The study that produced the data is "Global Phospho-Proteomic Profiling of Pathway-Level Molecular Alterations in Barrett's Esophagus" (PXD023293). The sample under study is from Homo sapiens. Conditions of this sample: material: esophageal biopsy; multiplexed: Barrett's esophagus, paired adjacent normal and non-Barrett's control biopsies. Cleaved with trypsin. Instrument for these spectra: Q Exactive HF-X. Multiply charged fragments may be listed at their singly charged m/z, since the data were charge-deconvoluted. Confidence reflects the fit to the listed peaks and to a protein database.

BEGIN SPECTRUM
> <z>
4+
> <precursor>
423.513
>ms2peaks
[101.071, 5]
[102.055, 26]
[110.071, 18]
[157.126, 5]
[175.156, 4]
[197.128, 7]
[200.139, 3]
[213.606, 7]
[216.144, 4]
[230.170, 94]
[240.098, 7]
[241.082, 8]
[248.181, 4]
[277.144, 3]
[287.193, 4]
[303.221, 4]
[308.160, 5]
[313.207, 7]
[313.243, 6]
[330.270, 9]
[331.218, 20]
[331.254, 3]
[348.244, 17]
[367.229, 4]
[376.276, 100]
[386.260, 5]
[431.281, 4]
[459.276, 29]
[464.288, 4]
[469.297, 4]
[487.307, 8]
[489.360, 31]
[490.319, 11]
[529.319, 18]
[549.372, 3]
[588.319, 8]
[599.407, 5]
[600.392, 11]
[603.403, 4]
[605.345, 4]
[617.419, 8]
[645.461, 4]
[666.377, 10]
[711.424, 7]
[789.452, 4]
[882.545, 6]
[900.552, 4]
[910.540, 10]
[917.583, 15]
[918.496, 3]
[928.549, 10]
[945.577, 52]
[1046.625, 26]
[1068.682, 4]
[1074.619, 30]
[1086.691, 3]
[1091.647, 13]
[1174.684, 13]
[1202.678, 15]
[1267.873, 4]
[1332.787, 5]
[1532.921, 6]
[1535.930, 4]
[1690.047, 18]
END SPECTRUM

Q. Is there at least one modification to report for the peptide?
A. Yes, it has a TMT 6/10/11-plex tag on the N-terminus, a TMT 6/10/11-plex tag on K4 and a TMT 6/10/11-plex tag on K8.

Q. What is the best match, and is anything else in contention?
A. (+229.16)-TQEK(+229.16)EQIK(+229.16)
Probability: 0.99

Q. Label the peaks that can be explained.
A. Q immonium at 101.071; E immonium at 102.055; tag ion at 230.170; a1 at 303.221; b1 at 331.218; y1 at 376.276; a2 at 431.281; b2 at 459.276; b4-H2O++ at 464.288; internal EK(+229.16)-H2O at 469.297; internal EK(+229.16) at 487.307; y2 at 489.360; b3 at 588.319; y3-H2O at 599.407; y3-NH3 at 600.392; y3 at 617.419; a4 at 917.583; b4-NH3 at 928.549; b4 at 945.577; a5 at 1046.625; b5 at 1074.619; y5-NH3 at 1086.691; a6 at 1174.684; b6 at 1202.678

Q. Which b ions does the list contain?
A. b1, b2, b3, b4, b5 and b6.

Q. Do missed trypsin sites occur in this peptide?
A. 1 missed: after K4.

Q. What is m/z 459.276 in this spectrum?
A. You are looking at b2 at m/z 459.276, which corresponds to the first 2 residues (TQ), charge 1+.